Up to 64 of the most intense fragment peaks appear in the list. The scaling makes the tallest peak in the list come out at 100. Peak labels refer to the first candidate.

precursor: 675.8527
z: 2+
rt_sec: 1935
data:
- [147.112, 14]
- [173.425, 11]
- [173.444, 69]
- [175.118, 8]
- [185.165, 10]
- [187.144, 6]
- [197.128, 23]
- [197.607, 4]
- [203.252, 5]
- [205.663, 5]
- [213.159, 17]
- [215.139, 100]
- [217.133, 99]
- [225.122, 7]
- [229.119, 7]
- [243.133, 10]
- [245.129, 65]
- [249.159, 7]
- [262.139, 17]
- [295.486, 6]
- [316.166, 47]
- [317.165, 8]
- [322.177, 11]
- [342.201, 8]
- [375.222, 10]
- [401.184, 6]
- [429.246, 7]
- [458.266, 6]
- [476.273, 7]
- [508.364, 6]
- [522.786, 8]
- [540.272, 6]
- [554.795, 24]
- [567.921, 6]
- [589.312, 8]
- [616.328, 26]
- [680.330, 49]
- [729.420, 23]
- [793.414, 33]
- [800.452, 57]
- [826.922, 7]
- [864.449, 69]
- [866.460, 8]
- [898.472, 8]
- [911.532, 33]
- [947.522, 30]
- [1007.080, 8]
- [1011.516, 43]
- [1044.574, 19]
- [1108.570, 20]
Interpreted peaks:
  147.112 y1+
  215.139 a2+
  225.122 b2-H2O+
  243.133 b2+
  262.139 y2+
  316.166 internal-PFA
  322.177 b3-H2O+
  375.222 y3+
  458.266 y4-H2O+
  476.273 y4+
  522.786 y10-CH4SO++
  540.272 b5-H2O+
  554.795 y10++
  616.328 y6-CH4SO+
  680.330 y6+
  793.414 y7+
  800.452 y8-CH4SO+
  864.449 y8+
  947.522 y9-CH4SO+
  1011.516 y9+
  1044.574 y10-CH4SO+
  1108.570 y10+
Top hit: EIPFALGM(+15.99)TIDK, high, 99%
Calculated monoisotopic mass: 1349.6901 Da | Bond coverage: 9 of 11 | Order not fixed by the main ion series: E1-I2, G7-M8

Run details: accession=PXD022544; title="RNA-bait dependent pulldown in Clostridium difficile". Species of origin: Clostridioides difficile 630. The protease here was trypsin. MS instrument: Orbitrap Fusion | fragmentation: HCD.